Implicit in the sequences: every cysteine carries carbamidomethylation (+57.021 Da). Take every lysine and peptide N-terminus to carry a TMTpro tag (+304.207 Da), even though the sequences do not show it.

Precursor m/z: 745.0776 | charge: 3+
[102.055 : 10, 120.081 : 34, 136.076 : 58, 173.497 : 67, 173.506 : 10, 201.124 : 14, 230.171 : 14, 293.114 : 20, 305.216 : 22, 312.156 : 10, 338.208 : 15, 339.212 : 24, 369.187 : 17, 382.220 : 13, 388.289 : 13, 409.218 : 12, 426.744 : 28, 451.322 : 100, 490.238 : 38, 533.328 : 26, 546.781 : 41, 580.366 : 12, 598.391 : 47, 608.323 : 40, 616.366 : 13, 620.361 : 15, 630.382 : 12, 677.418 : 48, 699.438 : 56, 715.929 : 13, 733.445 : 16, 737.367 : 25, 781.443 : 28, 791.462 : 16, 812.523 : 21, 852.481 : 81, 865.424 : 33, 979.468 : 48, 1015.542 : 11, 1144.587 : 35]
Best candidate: SSEEQNLESLITFK
Reliability: firm
Theoretical neutral mass: 2232.2135 Da
Share of listed intensity explained: 38%
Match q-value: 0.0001
Protein's organism: Mus musculus
Ions assigned: 451.322 is y1; 699.438 is y3; 979.468 is b6; 598.391 is y2; 608.323 is b3; 120.081 is imm F; 865.424 is b5; 737.367 is b4; 305.216 is tag ion; 812.523 is y4; 102.055 is imm E
Probably mixed in: EISFAYEVLSNPEK (3+, m/z 745.41): 580.366 is y2; 677.418 is y3; 781.443 is b4; 791.462 is y4; 852.481 is b5; 1015.542 is b6; 1144.587 is b7

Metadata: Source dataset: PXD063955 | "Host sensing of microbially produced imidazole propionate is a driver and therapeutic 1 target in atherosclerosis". Biological source: Mus musculus. Cells lysed in 2% SDS/TCEP buffer with protease and phosphatase inhibitors, boiled, clarified; protein digested and analysed by LC-MS/MS on an Orbitrap Fusion, likely isobaric-labelled multiplexes with peptide fractions. The protease here was trypsin. Acquisition: HCD on Orbitrap Fusion.